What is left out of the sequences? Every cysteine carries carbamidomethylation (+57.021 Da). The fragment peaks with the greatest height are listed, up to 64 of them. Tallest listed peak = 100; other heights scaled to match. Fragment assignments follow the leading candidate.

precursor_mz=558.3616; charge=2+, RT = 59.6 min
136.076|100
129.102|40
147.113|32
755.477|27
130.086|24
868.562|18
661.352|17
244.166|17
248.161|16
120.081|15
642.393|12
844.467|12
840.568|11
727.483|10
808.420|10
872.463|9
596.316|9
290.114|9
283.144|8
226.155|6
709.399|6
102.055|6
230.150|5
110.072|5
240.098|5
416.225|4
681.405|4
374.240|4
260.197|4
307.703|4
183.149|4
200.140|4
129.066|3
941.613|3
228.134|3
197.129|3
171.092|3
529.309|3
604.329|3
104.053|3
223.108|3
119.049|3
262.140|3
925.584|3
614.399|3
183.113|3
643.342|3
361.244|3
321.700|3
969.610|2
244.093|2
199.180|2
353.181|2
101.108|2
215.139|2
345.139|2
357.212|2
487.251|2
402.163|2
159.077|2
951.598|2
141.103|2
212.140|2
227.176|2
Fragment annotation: 129.102 -> y1-H2O | 147.113 -> y1 | 755.477 -> b7 | 130.086 -> y1-NH3 | 868.562 -> b8 | 248.161 -> y2 | 642.393 -> b6 | 840.568 -> a8 | 727.483 -> a7 | 230.150 -> y2-H2O | 416.225 -> b4 | 941.613 -> a9 | 529.309 -> b5 | 614.399 -> a6 | 361.244 -> y3 | 321.700 -> b6^2+ | 969.610 -> b9 | 101.108 -> immonium K | 951.598 -> b9-H2O
Peptide candidates:
* TSARILLLTK, 99%
Modified residues: none | Chemical formula: C50H94N14O14 | Precursor error: +1.1 ppm | Matched intensity: 41% | Neutral mass: 1114.709 Da | Stretches of unproven order: T1-R4
Looks chimeric with: GSYFGTENLK, charge 2, m/z 558.27; its peaks: 260.197 -> y2 | 374.240 -> y3 | 604.329 -> y5 | 661.352 -> y6 | 808.420 -> y7

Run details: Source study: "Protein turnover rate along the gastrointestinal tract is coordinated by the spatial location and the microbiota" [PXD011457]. Derived from Mus musculus. The digestion used trypsin. The data were collected using HCD fragmentation.